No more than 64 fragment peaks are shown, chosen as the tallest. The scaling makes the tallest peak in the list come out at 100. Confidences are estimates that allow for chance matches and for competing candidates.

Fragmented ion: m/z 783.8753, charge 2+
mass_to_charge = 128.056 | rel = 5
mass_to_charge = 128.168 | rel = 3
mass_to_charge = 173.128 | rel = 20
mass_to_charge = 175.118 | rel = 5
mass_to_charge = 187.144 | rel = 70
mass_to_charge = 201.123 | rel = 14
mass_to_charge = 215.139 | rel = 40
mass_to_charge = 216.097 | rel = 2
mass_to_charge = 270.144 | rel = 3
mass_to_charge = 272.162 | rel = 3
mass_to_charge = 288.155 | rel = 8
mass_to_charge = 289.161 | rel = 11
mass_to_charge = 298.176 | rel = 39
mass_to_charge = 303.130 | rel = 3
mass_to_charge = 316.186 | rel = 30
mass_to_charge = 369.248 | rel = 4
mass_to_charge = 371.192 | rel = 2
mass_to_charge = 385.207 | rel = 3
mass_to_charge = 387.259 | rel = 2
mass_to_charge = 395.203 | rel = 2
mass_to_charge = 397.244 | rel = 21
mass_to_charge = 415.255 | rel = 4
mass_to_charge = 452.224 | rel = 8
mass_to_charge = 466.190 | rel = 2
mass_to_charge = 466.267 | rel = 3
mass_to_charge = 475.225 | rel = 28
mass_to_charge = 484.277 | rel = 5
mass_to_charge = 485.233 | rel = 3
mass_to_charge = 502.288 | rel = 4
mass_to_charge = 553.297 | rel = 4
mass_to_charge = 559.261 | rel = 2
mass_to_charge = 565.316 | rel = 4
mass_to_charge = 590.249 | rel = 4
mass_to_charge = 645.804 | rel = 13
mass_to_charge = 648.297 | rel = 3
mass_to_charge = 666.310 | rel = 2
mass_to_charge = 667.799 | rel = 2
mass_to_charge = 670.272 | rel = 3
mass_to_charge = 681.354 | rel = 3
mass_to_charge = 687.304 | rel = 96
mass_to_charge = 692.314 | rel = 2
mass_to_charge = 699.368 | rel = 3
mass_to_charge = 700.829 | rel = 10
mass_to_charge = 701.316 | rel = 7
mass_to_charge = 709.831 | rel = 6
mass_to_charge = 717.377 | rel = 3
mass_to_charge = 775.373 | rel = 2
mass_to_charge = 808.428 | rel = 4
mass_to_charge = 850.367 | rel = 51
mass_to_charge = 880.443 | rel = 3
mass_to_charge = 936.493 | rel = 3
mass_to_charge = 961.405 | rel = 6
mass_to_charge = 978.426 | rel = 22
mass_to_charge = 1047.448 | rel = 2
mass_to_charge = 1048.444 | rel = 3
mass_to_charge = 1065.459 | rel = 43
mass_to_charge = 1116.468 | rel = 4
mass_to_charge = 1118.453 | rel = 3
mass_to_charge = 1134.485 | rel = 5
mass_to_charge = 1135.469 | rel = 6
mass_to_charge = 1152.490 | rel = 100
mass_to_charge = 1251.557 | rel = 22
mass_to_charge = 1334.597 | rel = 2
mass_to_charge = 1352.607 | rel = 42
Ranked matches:
1. TITVSSQYPDGEGGR: very strong, 99%
Modified residues: none
Calculated mass: 1565.7322 Da
Matched intensity: 87%
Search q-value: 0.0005
Source protein: Collagen type XII alpha 1 chain (Col12a1, A0A0G2KAJ7)
Taxon: Rattus norvegicus
Termini: one end was not made by the enzyme
Stretches of unproven order: T1-I2, G11-E12
Assigned peaks: [(173.128, "int TV-CO"), (175.118, "y1"), (187.144, "a2"), (201.123, "int TV"), (215.139, "b2"), (216.097, "int SQ"), (270.144, "int TVS-H2O"), (288.155, "int TVS"), (289.161, "y3"), (298.176, "b3-H2O"), (303.130, "int SSQ"), (316.186, "b3"), (387.259, "a4"), (397.244, "b4-H2O"), (415.255, "b4"), (466.190, "int SSQY"), (475.225, "y5"), (484.277, "b5-H2O"), (502.288, "b5"), (590.249, "y6"), (667.799, "y13-H2O 2+"), (670.272, "y7-NH3"), (687.304, "y7"), (699.368, "b7-H2O"), (717.377, "b7"), (850.367, "y8"), (880.443, "b8"), (961.405, "y9-NH3"), (978.426, "y9"), (1047.448, "y10-H2O"), (1065.459, "y10"), (1134.485, "y11-H2O"), (1135.469, "y11-NH3"), (1152.490, "y11"), (1251.557, "y12"), (1334.597, "y13-H2O"), (1352.607, "y13")]

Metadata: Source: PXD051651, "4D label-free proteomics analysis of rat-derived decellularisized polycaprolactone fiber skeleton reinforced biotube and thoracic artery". The sample was taken from Rattus norvegicus. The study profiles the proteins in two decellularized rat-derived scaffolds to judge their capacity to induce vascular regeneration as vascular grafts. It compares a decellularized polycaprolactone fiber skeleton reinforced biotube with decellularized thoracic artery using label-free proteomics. Conditions of this sample: material: decellularized polycaprolactone fiber reinforced biotube. Enzyme: trypsin. The instrument in this experiment was Orbitrap Fusion; ions were fragmented by HCD.